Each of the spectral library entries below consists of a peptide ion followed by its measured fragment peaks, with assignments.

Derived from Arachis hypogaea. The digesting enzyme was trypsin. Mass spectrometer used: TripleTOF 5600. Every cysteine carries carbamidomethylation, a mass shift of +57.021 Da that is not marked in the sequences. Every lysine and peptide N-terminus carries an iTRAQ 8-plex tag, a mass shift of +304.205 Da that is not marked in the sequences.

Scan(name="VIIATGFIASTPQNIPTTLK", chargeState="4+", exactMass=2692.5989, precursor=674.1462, data=[(134.095, 1120), (136.076, 1025), (141.098, 1875), (143.101, 1937), (145.105, 2020), (147.111, 1851), (159.098, 1164), (171.110, 986), (175.116, 1087), (181.098, 984), (198.124, 896), (201.180, 3145), (203.182, 1442), (219.195, 2698), (221.198, 1030), (226.117, 5239), (226.128, 1490), (251.152, 1076), (255.085, 4924), (257.090, 1072), (259.095, 1520), (268.165, 1068), (305.209, 2240), (312.164, 938), (340.162, 4976, "PQN internal"), (376.281, 915, "a1"), (404.279, 10000, "b1"), (425.253, 1292), (451.316, 6616, "y1"), (453.236, 1116), (453.252, 1655), (489.380, 939), (517.362, 9526, "b2"), (564.403, 1877, "y2"), (605.309, 1042), (630.434, 3704), (630.452, 2883, "b3"), (665.428, 1160), (665.464, 1028), (701.459, 1580), (701.477, 2148), (701.495, 1652, "b4"), (766.483, 1076, "y4"), (784.520, 1067, "b5-H2O"), (802.528, 1116, "b5"), (834.399, 1708), (841.503, 1007), (841.540, 1580), (841.545, 1248, "b6-H2O"), (845.540, 1219, "y5-H2O"), (859.525, 2345), (859.544, 2383), (859.565, 3547, "b6"), (863.518, 5039), (863.538, 1060), (863.553, 5327, "y5"), (864.574, 948), (978.599, 1324), (978.630, 1210, "a7"), (1006.595, 3301), (1006.632, 1926, "b7"), (1119.725, 1575, "b8"), (1167.652, 1705), (1238.677, 1079)])
Match probability: 0.99

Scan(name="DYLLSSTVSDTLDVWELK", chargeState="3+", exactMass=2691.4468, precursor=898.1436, data=[(136.078, 5219, "Y immonium"), (159.092, 5219, "W immonium"), (163.107, 3106), (201.182, 7523), (219.196, 5845), (221.197, 3791), (226.122, 5013), (255.090, 5618), (256.140, 3146), (259.097, 7728), (305.207, 3327), (312.158, 2078), (339.204, 3961), (347.160, 3972), (367.196, 2087), (376.247, 1866), (410.174, 2917), (411.188, 3087), (418.286, 2669), (420.233, 4595, "b1"), (420.262, 3111), (425.244, 2111), (427.207, 1761), (451.309, 10000), (451.326, 7307, "y1"), (472.240, 1789), (481.241, 1716), (524.292, 2955), (538.343, 2285), (555.306, 3327, "a2"), (564.408, 4973, "y2"), (564.427, 2078), (581.304, 1846), (583.294, 6449), (583.310, 5640, "b2"), (604.351, 1914), (631.307, 1761), (668.393, 2294, "a3"), (693.422, 2060), (696.374, 5834, "b3"), (696.402, 3562), (697.395, 3305), (723.420, 1819), (730.420, 2014), (748.391, 1863), (763.386, 2319), (808.466, 1703), (809.451, 5888), (809.499, 3165), (861.474, 3122), (862.495, 2281, "y4-NH3"), (875.518, 2317), (878.489, 2917, "b5-H2O"), (879.524, 4166, "y4"), (896.488, 5776, "b5"), (978.591, 2437, "y5"), (983.515, 1846), (1048.583, 1962), (1066.527, 2466), (1066.583, 2497, "b7-H2O"), (1084.599, 1762, "b7"), (1165.573, 2103), (1183.663, 1751, "b8"), (1307.759, 1703, "y8")])
Match probability: 0.99

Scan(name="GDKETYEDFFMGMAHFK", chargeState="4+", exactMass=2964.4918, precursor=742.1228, data=[(110.072, 7006, "H immonium"), (136.076, 6478, "Y immonium"), (141.098, 3462), (143.100, 4437), (145.097, 1776), (145.111, 1890), (147.108, 2224), (159.090, 1994), (163.098, 2018), (163.111, 1667), (175.119, 2556), (201.182, 10000), (203.183, 2109), (205.189, 2109), (209.103, 1994), (213.088, 1765), (219.193, 5346), (221.195, 2001), (255.085, 2029), (285.135, 1547), (305.210, 4107, "tag ion"), (323.219, 1379), (362.234, 2218, "b1"), (369.204, 1429), (392.257, 1350), (404.280, 1421), (418.297, 1324), (419.252, 3443), (433.274, 2327), (451.314, 8993, "y1"), (451.341, 1335), (477.251, 4034), (498.328, 1890), (498.348, 4426), (532.352, 1337), (533.328, 2386), (539.264, 2463), (598.380, 4774, "y2"), (598.413, 1781), (613.366, 1605), (638.345, 2661), (646.334, 1326), (660.389, 2202), (705.357, 1545), (735.447, 2659, "y3"), (735.453, 1686), (773.394, 1536), (806.490, 1330, "y4"), (818.446, 1874), (847.428, 3547, "b9++"), (865.488, 2490), (920.945, 1898), (921.472, 1348), (994.553, 1762, "y6"), (1015.495, 1915), (1038.586, 1683, "b4"), (1302.708, 1340, "b6"), (1431.721, 1384), (1483.244, 2403, "p++"), (1546.755, 6766), (1546.793, 5318, "b8"), (1546.836, 1667), (1693.890, 2441), (2230.114, 1784)])
Match probability: 0.99

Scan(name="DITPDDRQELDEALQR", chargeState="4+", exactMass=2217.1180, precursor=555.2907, data=[(110.073, 588), (112.088, 327, "R-NH3 immonium"), (136.078, 637), (138.037, 310), (141.102, 310), (143.102, 407), (143.111, 325), (145.105, 477), (147.109, 294), (153.111, 571), (158.096, 310), (159.103, 294), (175.120, 1388, "y1"), (201.185, 898), (203.184, 314), (213.091, 293), (219.198, 636), (245.075, 292, "DE internal"), (255.112, 310), (268.148, 344), (269.126, 326), (286.152, 579, "y2-NH3"), (305.210, 345, "tag ion"), (323.224, 310), (376.252, 428), (416.258, 399, "y3"), (416.273, 416), (419.238, 588), (420.240, 10000, "b1"), (421.233, 651), (421.250, 684), (451.316, 638), (484.213, 277, "PDDR internal"), (487.297, 1225, "y4"), (501.240, 443), (505.324, 619, "a2"), (532.333, 309), (533.313, 1393), (533.329, 1478, "b2"), (616.340, 1713, "y5"), (616.366, 606, "b3-H2O"), (629.317, 393), (634.366, 374), (634.371, 361, "b3"), (642.332, 329), (713.344, 341, "y6-H2O"), (731.362, 455, "y6"), (731.378, 439), (741.301, 504), (744.364, 310, "y12++"), (757.353, 424), (845.447, 309), (872.368, 407), (969.410, 683), (969.438, 863), (973.490, 307, "y8"), (1070.495, 333), (1101.588, 312), (1151.612, 405), (1257.668, 357, "y10"), (1372.676, 1570, "y11"), (1487.680, 308, "y12"), (1584.757, 2876, "y13"), (1586.734, 309)])
Match probability: 0.90

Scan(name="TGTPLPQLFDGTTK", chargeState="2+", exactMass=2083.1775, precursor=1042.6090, data=[(141.093, 190), (143.101, 307), (145.098, 265), (145.111, 189), (147.109, 265), (201.182, 916), (203.182, 251), (219.195, 642), (221.194, 408), (226.115, 208), (305.200, 189), (305.210, 189), (339.206, 207, "LPQ internal"), (362.228, 245), (388.243, 379), (406.255, 610, "b1"), (451.315, 625, "y1"), (463.273, 340, "b2"), (463.298, 189), (520.315, 338), (536.327, 378, "a3"), (546.310, 302, "b3-H2O"), (546.329, 345), (552.373, 358, "y2"), (564.308, 454), (564.331, 1213, "b3"), (617.353, 193), (710.403, 208), (710.420, 681), (710.443, 1108, "y4"), (773.456, 188), (774.425, 209), (774.440, 511), (774.455, 665), (774.469, 663, "b5"), (774.484, 453), (948.521, 199), (954.510, 195, "y6-H2O"), (973.530, 278), (993.041, 187), (999.533, 248), (999.588, 302, "b7"), (1020.587, 298), (1033.604, 190, "p-H2O++"), (1085.612, 199, "y7"), (1092.541, 225), (1112.651, 379, "b8"), (1112.677, 228), (1259.726, 175, "b9"), (1310.683, 300), (1310.717, 513), (1310.734, 816, "y9"), (1310.754, 587), (1310.772, 454), (1373.746, 320), (1374.691, 188), (1374.771, 453, "b10"), (1374.793, 307), (1374.816, 231), (1458.812, 196), (1658.887, 205), (2066.153, 909), (2084.204, 10000), (2716.238, 235)])
Match probability: 0.99